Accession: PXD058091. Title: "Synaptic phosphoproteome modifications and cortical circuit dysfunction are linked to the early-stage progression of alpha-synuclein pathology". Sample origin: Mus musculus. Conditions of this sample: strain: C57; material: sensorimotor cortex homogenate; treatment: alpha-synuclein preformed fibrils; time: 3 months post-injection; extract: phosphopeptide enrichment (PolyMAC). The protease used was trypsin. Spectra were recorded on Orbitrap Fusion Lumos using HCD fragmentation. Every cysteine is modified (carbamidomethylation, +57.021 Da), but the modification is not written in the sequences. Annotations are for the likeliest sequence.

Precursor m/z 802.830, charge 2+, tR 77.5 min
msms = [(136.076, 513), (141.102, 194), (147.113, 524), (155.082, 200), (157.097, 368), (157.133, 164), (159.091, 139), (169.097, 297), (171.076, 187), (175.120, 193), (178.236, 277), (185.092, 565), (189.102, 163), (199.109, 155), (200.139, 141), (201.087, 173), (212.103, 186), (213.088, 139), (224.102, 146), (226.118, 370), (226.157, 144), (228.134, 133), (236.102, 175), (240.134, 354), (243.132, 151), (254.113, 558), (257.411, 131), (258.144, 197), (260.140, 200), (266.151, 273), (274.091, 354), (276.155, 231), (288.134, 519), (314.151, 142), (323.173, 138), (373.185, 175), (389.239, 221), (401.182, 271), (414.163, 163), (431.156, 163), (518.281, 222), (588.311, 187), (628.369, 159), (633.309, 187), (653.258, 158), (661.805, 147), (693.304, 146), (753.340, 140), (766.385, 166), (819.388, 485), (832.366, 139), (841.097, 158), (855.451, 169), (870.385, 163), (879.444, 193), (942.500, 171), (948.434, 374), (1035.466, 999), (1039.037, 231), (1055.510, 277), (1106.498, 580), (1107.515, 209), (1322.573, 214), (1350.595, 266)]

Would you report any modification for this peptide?
Yes: phosphorylation on S3.

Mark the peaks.
- y1+, 147.11
- y2+, 276.16
- y3+, 389.24
- y4+, 518.28
- y5+, 633.31
- y6+, 819.39
- y7+, 948.43
- y8+, 1035.47
- y9+, 1106.50
- b2+, 185.09
- y2-H2O+, 258.14
- b3-H3PO4+, 254.11
- b4-H3PO4+, 401.18
- a2+, 157.10
- internal EWD, 431.16
- immonium W, 159.09

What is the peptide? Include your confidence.
SPS(ph)FASEWDEIEK
Est. probability: 98%